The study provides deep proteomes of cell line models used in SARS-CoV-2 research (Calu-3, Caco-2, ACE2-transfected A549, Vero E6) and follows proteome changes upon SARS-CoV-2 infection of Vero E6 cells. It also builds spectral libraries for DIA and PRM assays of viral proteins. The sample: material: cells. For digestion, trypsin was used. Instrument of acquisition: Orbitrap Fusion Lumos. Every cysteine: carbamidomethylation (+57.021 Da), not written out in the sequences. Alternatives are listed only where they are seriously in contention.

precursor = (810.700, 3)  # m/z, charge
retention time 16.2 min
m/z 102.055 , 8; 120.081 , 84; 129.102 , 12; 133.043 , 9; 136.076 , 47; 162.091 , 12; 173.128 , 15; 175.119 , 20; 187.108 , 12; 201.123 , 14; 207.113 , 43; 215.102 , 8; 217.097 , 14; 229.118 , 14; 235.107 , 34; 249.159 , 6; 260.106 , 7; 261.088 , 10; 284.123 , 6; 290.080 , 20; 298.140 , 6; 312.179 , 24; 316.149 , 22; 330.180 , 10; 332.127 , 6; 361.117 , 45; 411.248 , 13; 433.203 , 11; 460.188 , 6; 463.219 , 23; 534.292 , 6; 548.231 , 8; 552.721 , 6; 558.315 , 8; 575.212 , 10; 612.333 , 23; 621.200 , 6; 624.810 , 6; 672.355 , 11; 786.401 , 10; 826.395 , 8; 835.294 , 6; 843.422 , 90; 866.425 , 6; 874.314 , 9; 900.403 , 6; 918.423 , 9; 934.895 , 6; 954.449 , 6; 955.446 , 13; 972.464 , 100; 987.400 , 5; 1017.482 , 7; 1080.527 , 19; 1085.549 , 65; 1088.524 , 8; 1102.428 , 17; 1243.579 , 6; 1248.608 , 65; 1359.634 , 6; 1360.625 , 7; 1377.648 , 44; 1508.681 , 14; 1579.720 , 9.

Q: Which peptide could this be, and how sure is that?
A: FSLDVCEAMEYLEGNNFVHR
P(correct): 0.99

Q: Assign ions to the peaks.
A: 102.055 (imm. E) | 120.081 (imm. F) | 133.043 (imm. C(cam)) | 136.076 (imm. Y) | 173.128 (internal-SL-CO) | 175.119 (y1) | 187.108 (internal-DV-CO) | 201.123 (internal-SL) | 207.113 (a2) | 215.102 (internal-DV) | 217.097 (b2-H2O) | 229.118 (internal-LD) | 235.107 (b2) | 260.106 (internal-VC) | 261.088 (internal-ME) | 290.080 (internal-CE) | 298.140 (internal-SLD-H2O) | 312.179 (y2) | 316.149 (internal-SLD) | 330.180 (b3-H2O) | 332.127 (internal-EAM) | 361.117 (internal-CEA) | 411.248 (y3) | 460.188 (internal-VCEA) | 463.219 (b4) | 558.315 (y4) | 624.810 (y10^2+) | 672.355 (y5) | 786.401 (y6) | 826.395 (y7-NH3) | 843.422 (y7) | 934.895 (y15^2+) | 954.449 (y8-H2O) | 955.446 (y8-NH3) | 972.464 (y8) | 1085.549 (y9) | 1248.608 (y10) | 1359.634 (y11-H2O) | 1360.625 (y11-NH3) | 1377.648 (y11) | 1508.681 (y12) | 1579.720 (y13)